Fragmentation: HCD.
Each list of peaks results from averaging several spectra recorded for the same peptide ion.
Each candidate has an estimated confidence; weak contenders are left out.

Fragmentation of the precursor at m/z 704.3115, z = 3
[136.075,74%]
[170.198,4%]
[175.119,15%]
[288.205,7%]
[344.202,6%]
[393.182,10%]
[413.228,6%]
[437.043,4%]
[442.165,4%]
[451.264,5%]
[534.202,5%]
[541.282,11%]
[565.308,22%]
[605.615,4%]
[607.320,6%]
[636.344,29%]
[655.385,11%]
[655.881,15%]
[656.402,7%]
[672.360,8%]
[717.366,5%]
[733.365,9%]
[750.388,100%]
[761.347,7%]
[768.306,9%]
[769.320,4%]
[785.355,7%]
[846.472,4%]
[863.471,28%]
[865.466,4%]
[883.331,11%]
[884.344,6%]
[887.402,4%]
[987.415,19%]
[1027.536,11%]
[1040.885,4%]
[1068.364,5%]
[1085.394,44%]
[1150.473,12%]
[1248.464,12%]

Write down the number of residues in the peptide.
16 residues in total.

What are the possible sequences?
[iTRAQ4plex]-AQS[Phospho]QEDSDYINANYIR 99%

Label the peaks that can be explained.
750.388 is y6; 136.075 is imm Y; 1085.394 is b8; 636.344 is y5; 863.471 is y7; 565.308 is y4; 987.415 is b8-H3PO4; 175.119 is y1; 1248.464 is b9; 1150.473 is b9-H3PO4; 541.282 is b4-H3PO4; 883.331 is b6; 733.365 is y6-NH3; 768.306 is b5; 288.205 is y2; 785.355 is b6-H3PO4; 413.228 is b3-H3PO4; 344.202 is b2; 884.344 is b6+i; 1068.364 is b8-NH3; 451.264 is y3; 769.320 is b5+i

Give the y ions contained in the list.
y1, y2, y3, y4, y5, y6 and y7.

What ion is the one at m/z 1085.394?
Peak at m/z 1085.394, assigned b8: the first 8 residues (AQSQEDSD), charge 1+.

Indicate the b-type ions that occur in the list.
b2, b5, b6, b8 and b9.